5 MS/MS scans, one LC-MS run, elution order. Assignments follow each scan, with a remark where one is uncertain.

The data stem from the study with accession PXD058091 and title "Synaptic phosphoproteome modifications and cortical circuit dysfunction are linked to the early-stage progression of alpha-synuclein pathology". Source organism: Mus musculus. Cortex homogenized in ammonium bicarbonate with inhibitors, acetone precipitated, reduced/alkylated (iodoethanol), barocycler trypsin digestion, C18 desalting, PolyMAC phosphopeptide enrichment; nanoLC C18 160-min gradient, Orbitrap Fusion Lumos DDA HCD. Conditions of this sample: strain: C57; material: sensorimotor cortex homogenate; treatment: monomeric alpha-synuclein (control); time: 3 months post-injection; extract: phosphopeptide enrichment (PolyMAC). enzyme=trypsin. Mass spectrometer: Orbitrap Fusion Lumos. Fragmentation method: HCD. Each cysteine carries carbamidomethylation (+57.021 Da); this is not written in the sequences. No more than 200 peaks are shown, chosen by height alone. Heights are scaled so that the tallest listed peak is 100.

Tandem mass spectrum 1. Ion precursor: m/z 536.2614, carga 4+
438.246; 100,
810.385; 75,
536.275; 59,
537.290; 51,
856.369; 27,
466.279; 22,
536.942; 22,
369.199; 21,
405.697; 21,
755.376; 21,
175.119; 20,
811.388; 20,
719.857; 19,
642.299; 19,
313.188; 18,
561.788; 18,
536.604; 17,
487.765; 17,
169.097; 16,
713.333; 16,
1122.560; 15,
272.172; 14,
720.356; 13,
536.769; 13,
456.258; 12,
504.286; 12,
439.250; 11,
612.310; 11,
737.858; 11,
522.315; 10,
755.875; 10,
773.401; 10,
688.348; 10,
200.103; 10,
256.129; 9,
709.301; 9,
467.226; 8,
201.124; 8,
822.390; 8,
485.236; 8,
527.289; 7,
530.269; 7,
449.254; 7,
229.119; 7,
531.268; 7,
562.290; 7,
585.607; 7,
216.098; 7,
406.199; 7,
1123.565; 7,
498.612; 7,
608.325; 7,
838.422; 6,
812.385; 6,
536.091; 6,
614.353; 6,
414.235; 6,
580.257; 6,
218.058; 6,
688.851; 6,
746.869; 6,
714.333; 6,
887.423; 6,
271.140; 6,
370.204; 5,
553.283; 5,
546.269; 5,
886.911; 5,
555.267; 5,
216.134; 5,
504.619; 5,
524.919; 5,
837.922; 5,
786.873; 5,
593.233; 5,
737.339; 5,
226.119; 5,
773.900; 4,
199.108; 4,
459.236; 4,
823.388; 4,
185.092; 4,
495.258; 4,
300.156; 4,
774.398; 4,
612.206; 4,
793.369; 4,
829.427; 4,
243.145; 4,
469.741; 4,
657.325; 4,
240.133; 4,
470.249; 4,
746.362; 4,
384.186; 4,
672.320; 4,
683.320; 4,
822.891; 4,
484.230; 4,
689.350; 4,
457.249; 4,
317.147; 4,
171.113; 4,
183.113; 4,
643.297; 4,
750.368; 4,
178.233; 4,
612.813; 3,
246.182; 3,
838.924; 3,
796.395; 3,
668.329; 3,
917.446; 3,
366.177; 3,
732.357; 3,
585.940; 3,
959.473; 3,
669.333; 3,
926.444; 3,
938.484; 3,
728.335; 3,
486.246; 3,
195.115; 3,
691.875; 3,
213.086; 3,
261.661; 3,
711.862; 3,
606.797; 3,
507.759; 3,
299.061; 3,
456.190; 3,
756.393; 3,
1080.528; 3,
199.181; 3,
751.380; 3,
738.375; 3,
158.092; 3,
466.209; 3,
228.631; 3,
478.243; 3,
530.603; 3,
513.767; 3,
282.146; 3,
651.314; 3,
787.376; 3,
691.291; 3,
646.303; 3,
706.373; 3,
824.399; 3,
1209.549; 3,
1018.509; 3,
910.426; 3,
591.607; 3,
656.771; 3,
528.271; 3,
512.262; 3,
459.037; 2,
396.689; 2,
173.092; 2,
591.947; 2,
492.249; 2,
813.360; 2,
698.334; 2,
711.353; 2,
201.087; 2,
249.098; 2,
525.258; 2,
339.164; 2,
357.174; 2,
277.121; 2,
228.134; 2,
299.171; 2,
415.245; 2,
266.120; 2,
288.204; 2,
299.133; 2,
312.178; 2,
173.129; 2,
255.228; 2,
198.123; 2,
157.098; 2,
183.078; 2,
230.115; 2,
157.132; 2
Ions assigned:
y1-17: 158.092
y1: 175.119
b3: 200.103
int(GAV): 228.134
a4: 243.145
b4: 271.140
y2: 272.172
int(AVE-18): 282.146
int(AGAV): 299.171
int(AVE): 300.156
y5(2+): 317.147
y4-17: 449.254
y8(2+): 459.236
y4: 466.279
y14(3+): 524.919
y14(3+) M+1: 525.258
y16(3+): 591.607
y16(3+) M+1: 591.947
y11(2+): 606.797
y12-98(2+): 608.325
y12(2+): 657.325
y13-98(2+): 688.348
y13-98(2+) M+1: 688.851
y13-98(2+) M+2: 689.350
y13-18(2+): 728.335
y6: 732.357
y13(2+): 737.339
b16-18(2+): 746.362
b16-17(2+): 746.869
b16(2+): 755.376
b16(2+) M+1: 755.875
y15-98(2+): 773.401
y15-98(2+) M+1: 773.900
y15-98(2+) M+2: 774.398
y14(2+): 786.873
y14(2+) M+1: 787.376
y15(2+): 822.390
y15(2+) M+1: 822.891
y15(2+) M+2: 823.388
y16-98(2+): 837.922
b18-98(2+): 838.422
b18-98(2+) M+1: 838.924
y16(2+): 886.911
y9: 1018.509
Proposed sequence: AAGAVEAVCTGHTGKVS(ph)PPPR
Match probability: 0.98
Theoretical neutral mass: 2141.0089 Da
Cleavages seen: 15 of 20
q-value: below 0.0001
Protein: Serine/threonine-protein phosphatase 6 regulatory subunit 2 (Ppp6r2, Q8R3Q2)

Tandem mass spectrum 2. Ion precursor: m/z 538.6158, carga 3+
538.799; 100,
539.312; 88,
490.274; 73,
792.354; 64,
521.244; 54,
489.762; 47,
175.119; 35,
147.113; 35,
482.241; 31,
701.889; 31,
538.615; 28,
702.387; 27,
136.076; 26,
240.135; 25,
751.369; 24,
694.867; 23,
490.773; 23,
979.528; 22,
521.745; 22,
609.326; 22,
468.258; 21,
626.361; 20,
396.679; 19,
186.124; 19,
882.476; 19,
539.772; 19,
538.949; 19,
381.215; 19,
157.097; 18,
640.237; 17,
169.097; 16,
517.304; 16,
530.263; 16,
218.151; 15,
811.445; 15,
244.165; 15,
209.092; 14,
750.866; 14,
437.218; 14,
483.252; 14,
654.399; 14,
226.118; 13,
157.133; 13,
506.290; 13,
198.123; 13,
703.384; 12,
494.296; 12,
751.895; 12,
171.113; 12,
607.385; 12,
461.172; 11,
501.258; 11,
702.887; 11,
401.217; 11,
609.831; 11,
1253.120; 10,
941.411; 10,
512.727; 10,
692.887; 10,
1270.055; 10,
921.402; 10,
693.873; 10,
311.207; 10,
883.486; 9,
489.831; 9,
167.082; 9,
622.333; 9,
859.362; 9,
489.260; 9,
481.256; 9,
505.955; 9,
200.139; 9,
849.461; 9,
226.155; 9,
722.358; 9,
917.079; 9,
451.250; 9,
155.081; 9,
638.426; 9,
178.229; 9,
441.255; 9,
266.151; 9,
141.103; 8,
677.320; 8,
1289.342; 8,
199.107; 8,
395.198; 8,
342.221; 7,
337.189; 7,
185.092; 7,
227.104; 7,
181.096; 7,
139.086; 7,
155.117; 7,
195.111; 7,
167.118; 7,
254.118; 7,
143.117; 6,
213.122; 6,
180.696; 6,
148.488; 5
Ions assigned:
imm(Y): 136.076
b3-18(2+): 141.103
a2: 143.117
y1: 147.113
b2: 171.113
b4-17(2+): 199.107
y2-18: 200.139
y2: 218.151
y3: 381.215
b5-98: 483.252
y4: 494.296
prec-98(3+): 505.955
prec-98(3+) M+1: 506.290
y9(2+): 517.304
prec(3+): 538.615
prec(3+) M+1: 538.949
y5: 607.385
y11-98(2+): 609.326
y11-98(2+) M+1: 609.831
y13-98(2+): 701.889
y13-98(2+) M+1: 702.387
y13-98(2+) M+2: 702.887
y13-98(2+) M+3: 703.384
y12(2+): 722.358
y13(2+): 750.866
y13(2+) M+1: 751.369
Proposed sequence: LGKDS(ph)PSNKLLYAK
Match probability: 0.95
Theoretical neutral mass: 1612.8226 Da
Cleavages seen: 8 of 13
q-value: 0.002

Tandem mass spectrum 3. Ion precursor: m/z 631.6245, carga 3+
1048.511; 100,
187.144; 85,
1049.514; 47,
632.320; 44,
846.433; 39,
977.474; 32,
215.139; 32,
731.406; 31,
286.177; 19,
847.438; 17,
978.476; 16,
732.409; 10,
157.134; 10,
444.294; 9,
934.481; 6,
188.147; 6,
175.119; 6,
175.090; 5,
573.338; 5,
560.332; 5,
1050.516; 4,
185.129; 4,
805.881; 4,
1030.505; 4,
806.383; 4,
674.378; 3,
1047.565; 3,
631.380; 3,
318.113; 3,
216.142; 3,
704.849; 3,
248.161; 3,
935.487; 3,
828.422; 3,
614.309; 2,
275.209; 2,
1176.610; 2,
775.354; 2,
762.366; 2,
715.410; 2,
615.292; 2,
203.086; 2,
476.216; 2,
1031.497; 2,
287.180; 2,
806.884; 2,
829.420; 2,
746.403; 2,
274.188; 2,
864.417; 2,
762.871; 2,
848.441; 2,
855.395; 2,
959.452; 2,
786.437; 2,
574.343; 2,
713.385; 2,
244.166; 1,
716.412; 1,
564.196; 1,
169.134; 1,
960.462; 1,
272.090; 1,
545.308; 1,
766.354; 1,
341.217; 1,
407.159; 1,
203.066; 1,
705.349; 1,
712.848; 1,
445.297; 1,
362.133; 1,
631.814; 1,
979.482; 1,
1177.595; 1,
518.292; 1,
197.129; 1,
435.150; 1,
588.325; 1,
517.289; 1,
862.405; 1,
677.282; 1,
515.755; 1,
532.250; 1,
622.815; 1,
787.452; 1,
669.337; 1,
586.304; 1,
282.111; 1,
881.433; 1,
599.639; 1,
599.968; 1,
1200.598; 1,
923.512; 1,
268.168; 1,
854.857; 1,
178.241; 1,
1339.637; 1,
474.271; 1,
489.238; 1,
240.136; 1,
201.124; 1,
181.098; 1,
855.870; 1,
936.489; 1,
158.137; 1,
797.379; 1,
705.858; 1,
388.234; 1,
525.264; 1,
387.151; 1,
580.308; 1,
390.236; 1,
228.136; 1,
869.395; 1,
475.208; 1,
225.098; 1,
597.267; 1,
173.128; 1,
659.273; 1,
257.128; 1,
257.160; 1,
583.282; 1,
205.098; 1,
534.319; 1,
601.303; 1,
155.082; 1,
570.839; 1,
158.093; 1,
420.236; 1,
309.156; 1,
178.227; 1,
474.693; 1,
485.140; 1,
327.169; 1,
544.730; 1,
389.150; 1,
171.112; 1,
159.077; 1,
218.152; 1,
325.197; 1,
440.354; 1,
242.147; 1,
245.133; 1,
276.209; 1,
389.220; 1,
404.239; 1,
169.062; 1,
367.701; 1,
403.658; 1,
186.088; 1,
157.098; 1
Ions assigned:
a2: 157.134
a2 M+1: 158.137
b2: 185.129
a3: 244.166
y2: 275.209
y3: 390.236
y4: 518.292
y12-98(2+): 704.849
y12-98(2+) M+1: 705.349
y6: 746.403
y13-98(2+): 762.366
y13-98(2+) M+1: 762.871
y14-98(2+): 805.881
y14-98(2+) M+1: 806.383
y14-98(2+) M+2: 806.884
y8: 934.481
y8 M+1: 935.487
y8 M+2: 936.489
y9: 1047.565
y10: 1176.610
Proposed sequence: ALSDS(ph)YELSTDLQDKK
Match probability: 0.90
Theoretical neutral mass: 1891.8452 Da
Cleavages seen: 8 of 15
Protein: IQ motif and SEC7 domain-containing protein 2 (Iqsec2, Q5DU25)

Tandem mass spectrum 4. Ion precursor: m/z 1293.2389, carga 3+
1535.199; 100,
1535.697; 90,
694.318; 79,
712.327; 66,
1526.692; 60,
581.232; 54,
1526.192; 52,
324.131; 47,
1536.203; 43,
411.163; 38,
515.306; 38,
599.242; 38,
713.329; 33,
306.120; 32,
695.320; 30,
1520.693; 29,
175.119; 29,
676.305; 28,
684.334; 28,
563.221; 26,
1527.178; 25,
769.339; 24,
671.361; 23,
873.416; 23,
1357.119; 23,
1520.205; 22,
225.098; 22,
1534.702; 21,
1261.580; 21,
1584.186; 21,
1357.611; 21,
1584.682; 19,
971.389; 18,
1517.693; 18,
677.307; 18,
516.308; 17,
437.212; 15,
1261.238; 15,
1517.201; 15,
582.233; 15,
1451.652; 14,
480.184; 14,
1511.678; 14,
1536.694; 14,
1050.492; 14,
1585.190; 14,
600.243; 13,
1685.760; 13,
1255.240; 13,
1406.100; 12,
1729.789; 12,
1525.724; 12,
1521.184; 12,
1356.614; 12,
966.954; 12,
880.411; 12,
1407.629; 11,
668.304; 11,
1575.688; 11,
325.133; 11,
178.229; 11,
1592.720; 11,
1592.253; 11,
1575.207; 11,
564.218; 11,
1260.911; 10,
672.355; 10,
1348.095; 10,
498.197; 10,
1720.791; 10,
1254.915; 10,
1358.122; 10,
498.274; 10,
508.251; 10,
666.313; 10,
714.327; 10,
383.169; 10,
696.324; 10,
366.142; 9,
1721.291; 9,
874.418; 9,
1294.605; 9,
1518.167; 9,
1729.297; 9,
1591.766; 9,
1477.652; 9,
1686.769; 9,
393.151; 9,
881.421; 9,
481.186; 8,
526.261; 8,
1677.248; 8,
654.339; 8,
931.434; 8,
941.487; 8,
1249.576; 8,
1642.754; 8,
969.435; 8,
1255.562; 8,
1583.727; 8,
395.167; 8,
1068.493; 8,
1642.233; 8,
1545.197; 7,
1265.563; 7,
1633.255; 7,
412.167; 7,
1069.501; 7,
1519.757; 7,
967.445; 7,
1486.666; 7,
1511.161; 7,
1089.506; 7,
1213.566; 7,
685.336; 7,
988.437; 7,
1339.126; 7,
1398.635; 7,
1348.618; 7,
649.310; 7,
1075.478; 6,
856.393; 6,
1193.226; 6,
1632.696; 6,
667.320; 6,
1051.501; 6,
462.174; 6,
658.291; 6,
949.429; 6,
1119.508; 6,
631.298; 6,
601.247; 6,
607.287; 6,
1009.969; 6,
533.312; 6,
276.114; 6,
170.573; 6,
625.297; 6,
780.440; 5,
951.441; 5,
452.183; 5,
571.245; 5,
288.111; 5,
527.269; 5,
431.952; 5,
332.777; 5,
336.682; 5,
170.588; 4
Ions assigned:
y1: 175.119
int(HS): 225.098
b3-18: 306.120
b3: 324.131
b3 M+1: 325.133
a4: 383.169
b4-18: 393.151
b4: 411.163
b4 M+1: 412.167
y8-98(2+): 437.212
b5-18: 480.184
b5-18 M+1: 481.186
b5: 498.197
y4-17: 498.274
y4: 515.306
y4 M+1: 516.308
a6: 571.245
b6-18: 581.232
b6-18 M+1: 582.233
b6: 599.242
b6 M+1: 600.243
b6 M+2: 601.247
y6-98: 671.361
a7: 684.334
a7 M+1: 685.336
b7-18: 694.318
b7-18 M+1: 695.320
b7-18 M+2: 696.324
b7: 712.327
b7 M+1: 713.329
b7 M+2: 714.327
y6: 769.339
y8-98: 873.416
y8-98 M+1: 874.418
b9: 880.411
b9 M+1: 881.421
b10-18: 949.429
y8: 971.389
y9-98: 988.437
y19-98(2+): 1009.969
b11-18: 1050.492
b11-18 M+1: 1051.501
b11: 1068.493
b11 M+1: 1069.501
y26-98(2+): 1356.614
y26-98(2+) M+1: 1357.119
y26-98(2+) M+2: 1357.611
y26-98(2+) M+3: 1358.122
y30-98(2+): 1534.702
Proposed sequence: GEHSSTLPASTPSYTSGTSPTSLSSLEEDSDSS(ph)PSRR
Match probability: 0.80
Runners-up: GEHSSTLPASTPSYTSGTSPTSLSSLEEDSDS(ph)SPSRR (confidence 0.05)
The fragments leave the site open.
Protein: Protein bassoon (Bsn, O88737)

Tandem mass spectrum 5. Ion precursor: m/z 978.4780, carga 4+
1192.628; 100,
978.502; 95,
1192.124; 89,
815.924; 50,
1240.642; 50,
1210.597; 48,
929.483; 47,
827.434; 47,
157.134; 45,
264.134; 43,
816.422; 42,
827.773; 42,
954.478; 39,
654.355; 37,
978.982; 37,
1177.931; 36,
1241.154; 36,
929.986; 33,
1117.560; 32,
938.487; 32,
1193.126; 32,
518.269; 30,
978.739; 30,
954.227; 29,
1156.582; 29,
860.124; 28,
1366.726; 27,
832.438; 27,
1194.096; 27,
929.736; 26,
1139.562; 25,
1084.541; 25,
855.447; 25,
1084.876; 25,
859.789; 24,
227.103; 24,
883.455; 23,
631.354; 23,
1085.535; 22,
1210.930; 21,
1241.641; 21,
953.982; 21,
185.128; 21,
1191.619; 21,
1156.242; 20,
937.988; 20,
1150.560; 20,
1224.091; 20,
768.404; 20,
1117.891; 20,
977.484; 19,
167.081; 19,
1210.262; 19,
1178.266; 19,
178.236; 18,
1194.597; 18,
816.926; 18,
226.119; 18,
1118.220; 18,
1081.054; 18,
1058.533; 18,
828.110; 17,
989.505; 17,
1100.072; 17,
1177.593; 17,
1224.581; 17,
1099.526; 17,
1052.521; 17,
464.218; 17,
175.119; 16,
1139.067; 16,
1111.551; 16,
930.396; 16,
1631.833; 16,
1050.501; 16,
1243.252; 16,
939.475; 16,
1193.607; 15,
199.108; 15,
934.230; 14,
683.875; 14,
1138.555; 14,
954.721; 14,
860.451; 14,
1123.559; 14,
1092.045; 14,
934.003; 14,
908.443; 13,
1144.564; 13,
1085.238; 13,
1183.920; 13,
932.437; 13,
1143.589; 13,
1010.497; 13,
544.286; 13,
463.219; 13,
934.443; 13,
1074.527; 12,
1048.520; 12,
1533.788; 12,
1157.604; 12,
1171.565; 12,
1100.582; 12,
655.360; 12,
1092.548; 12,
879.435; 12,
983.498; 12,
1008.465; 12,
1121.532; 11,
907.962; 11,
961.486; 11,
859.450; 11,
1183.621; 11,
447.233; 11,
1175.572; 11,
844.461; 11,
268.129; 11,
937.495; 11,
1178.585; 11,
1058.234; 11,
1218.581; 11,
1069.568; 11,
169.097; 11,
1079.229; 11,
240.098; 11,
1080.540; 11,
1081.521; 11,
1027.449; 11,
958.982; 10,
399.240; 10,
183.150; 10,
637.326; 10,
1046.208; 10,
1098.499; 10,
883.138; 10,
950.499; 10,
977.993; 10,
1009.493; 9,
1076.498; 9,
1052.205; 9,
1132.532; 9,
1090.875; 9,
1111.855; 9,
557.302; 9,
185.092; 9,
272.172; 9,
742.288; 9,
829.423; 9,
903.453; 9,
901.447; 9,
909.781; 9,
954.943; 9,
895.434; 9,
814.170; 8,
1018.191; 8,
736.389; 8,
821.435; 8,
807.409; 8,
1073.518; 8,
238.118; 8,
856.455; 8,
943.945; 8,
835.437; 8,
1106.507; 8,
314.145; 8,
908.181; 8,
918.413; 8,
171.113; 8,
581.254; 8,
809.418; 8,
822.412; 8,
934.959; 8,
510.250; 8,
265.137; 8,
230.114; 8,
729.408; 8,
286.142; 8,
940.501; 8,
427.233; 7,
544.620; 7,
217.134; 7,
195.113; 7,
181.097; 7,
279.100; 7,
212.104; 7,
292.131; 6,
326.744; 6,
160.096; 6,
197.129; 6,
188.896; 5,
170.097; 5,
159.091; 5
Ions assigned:
a2: 157.134
y1: 175.119
b2: 185.128
y5: 447.233
b4: 463.219
y6: 518.269
b5-18: 544.286
y7: 631.354
y14(2+): 683.875
y8: 768.404
y9: 855.447
y9 M+1: 856.455
y34(4+): 932.437
y10-18: 950.499
prec-98(4+): 953.982
prec-98(4+) M+1: 954.227
prec-98(4+) M+2: 954.478
prec-98(4+) M+3: 954.721
b19-18(2+): 1048.520
y29(3+): 1050.501
y11: 1069.568
b20-98(2+): 1092.045
b20-98(2+) M+1: 1092.548
b20-17(2+): 1132.532
y21(2+): 1139.562
y23(2+): 1210.597
b22-98(2+): 1224.091
y14: 1366.726
Proposed sequence: ALYDVAEAEERFPAAARPRS(ph)PS(ph)PISTLSHLAGSAGR
Match probability: 0.85
Theoretical neutral mass: 3909.8564 Da
Cleavages seen: 13 of 35
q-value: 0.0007
Protein: Metabotropic glutamate receptor 5 (Grm5, Q3UVX5)